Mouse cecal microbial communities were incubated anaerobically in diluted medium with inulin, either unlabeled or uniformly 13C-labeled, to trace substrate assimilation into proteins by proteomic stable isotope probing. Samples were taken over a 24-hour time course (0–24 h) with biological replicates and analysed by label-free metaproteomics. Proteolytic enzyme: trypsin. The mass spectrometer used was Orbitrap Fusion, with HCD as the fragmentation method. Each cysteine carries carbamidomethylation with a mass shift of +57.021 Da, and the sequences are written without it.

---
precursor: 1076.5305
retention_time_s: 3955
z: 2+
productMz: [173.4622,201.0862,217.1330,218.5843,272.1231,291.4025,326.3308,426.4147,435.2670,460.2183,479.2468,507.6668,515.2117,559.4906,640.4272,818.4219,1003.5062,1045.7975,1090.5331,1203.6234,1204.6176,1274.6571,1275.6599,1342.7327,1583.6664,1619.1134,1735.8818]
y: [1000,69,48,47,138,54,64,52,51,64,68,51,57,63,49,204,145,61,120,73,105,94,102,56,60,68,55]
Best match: EAAFPFSQALSGQPELSSGTK - fairly high
Precursor error: -0.9 ppm
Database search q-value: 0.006
Order not shown by the fragments: E1-A2, F4-Q8, G12-Q13, P14-L16, S17-K21
Peak annotations:
ion	m/z
b2	201.09
b3	272.12
int. PFSQ	460.22
y5	479.25
y8	818.42
y10	1003.51
y11	1090.53
y12	1203.62
y12 isotope	1204.62
y13	1274.66
y13 isotope	1275.66